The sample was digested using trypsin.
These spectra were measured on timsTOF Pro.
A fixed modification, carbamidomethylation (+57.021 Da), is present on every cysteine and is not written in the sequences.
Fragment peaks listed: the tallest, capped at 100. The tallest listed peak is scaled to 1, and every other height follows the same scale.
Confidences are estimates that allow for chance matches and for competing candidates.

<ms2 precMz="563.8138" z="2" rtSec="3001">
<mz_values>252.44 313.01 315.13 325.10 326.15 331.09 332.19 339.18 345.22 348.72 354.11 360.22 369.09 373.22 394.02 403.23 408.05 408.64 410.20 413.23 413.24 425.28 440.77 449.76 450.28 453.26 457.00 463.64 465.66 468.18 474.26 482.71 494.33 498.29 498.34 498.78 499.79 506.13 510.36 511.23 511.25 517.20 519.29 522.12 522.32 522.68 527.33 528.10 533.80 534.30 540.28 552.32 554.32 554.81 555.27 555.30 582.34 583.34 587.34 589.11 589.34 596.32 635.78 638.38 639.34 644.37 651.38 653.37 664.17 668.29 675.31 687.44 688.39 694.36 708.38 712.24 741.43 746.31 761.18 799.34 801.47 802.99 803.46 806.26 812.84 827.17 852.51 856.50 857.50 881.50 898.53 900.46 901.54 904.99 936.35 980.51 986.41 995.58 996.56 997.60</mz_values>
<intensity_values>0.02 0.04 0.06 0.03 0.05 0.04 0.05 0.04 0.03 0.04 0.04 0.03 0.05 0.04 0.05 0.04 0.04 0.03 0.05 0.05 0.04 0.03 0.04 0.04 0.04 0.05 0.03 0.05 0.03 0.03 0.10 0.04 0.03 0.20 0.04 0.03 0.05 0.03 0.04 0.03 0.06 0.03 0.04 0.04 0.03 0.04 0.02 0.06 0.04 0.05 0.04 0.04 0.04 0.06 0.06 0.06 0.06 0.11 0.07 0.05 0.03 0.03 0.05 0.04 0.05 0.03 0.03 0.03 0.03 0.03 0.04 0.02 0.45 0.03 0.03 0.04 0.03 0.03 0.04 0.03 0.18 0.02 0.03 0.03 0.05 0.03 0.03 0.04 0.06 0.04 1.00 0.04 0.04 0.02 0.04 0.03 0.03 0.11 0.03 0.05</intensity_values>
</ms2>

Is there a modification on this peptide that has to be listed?
No, nothing to report.

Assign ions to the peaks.
345.22 is y3 +GIR; 474.26 is y4 +E; 587.34 is y5 +L; 688.39 is y6 +T; 801.47 is y7 +L; 898.53 is y8 +P; 449.76 is y8++; 995.58 is y9 +P; 498.29 is y9++; 326.15 is b3 +MPP; 540.28 is b5 +LT; 653.37 is b6 +L; 881.50 is y8-NH3; 440.77 is y8-H2O++; 554.81 is prec-H2O++; 555.30 is prec-NH3++; 413.24 is LEGI internal; 522.32 is PPLTL internal

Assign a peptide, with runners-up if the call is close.
MPPLTLEGIR
Confidence in the match: 99%